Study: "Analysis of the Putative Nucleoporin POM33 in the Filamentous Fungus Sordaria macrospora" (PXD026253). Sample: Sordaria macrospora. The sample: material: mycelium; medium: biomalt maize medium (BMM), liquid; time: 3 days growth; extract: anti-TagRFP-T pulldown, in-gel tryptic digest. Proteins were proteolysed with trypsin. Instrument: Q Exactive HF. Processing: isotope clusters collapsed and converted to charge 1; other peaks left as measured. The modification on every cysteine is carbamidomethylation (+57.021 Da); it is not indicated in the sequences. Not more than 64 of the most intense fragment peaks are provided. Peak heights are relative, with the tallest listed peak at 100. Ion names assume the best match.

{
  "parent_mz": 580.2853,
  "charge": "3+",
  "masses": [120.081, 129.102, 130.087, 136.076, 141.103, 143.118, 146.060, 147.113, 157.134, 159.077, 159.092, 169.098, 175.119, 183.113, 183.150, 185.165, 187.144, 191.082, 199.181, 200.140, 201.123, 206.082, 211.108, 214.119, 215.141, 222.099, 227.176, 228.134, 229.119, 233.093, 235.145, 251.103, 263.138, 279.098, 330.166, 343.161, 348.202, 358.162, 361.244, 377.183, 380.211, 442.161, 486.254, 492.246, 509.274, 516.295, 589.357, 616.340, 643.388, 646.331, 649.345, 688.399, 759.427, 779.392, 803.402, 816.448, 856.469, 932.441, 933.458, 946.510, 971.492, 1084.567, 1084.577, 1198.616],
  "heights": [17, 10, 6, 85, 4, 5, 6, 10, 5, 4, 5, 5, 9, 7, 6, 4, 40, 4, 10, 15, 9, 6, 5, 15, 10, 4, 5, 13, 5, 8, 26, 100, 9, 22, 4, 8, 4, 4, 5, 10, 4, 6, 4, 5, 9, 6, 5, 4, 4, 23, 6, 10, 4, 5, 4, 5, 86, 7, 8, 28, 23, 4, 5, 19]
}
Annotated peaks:
y1 147.113
y4 509.274
y5 646.331
y6 759.427
y6++ 380.211
y7 856.469
y8 971.492
y8++ 486.254
y9 1084.577
y10 1198.616
y11++ 649.345
b2 279.098
b3 442.161
y1-H2O 129.102
y1-NH3 130.087
y4-NH3 492.246
y13-H2O++ 803.402
a2 251.103
int. NL-CO 200.140
int. LD-CO 201.123
int. VN 214.119
int. NL 228.134
int. LD 229.119
int. YV-CO 235.145
int. YV 263.138
int. NLD 343.161
int. PIH 348.202
int. YVN 377.183
imm(F) 120.081
imm(Y) 136.076
Possible peptides:
#1 DYYVNLDPIHQSFK, confident, 99%
Mods: none
Chemical formula: C81H115N19O24
Theoretical neutral mass: 1737.8362 Da
Precursor error: -1.2 ppm
Matched intensity: 69%
Source protein: Stress-response A/B barrel domain-containing protein (SMACR_08946, A0A8S8ZPV9)
Residues the ladder does not order: D1-Y2, Q11-F13